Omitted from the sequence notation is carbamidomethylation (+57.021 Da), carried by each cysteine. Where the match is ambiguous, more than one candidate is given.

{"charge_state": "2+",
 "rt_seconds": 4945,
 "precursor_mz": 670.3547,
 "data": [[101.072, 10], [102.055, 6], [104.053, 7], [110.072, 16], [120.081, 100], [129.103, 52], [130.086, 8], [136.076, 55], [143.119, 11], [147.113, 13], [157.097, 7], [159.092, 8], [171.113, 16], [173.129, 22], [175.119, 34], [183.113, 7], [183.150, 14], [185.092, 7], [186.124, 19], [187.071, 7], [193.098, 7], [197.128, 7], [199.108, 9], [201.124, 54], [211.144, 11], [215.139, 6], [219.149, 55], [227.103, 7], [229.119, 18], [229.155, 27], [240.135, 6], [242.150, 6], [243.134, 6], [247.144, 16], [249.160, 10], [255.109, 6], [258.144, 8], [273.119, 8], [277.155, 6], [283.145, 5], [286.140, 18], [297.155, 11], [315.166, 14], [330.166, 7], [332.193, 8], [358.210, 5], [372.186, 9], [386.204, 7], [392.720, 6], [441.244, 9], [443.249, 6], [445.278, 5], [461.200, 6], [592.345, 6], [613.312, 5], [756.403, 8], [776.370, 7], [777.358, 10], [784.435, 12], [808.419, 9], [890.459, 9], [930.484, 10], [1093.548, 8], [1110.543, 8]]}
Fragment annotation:
147.113 → y1 +K
332.193 → y3 +GQ
445.278 → y4 +L
592.345 → y5 +F
808.419 → y7 +TD
1093.548 → y10 +ADV
247.144 → b2 +FV
129.103 → y1-H2O
130.086 → y1-NH3
258.144 → y2-NH3
315.166 → y3-NH3
890.459 → y8-NH3
219.149 → a2
286.140 → int. VAD
101.072 → imm. Q
120.081 → imm. F
Assignment: FVADVTDFLGQK
Confidence: 0.99
Chemical formula: C62H94N14O19; Error: +9.6 ppm; Share of listed intensity explained: 38%; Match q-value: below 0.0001; Protein match: Galectin-3-binding protein (LGALS3BP, A0ABI7Y9R3); Location: 507-518; Protein's organism: Felis catus; Order not shown by the fragments: F1-V2, A3-V5, T6-D7, G10-Q11

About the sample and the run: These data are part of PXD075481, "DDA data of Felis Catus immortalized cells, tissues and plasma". This one is from Felis catus. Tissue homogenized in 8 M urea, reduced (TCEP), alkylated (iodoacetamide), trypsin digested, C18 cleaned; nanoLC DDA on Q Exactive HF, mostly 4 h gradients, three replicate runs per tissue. Recorded for this sample: material: brain tissue; health: healthy. Proteolysis: trypsin. Fragmentation by HCD; spectra measured on Q Exactive HF.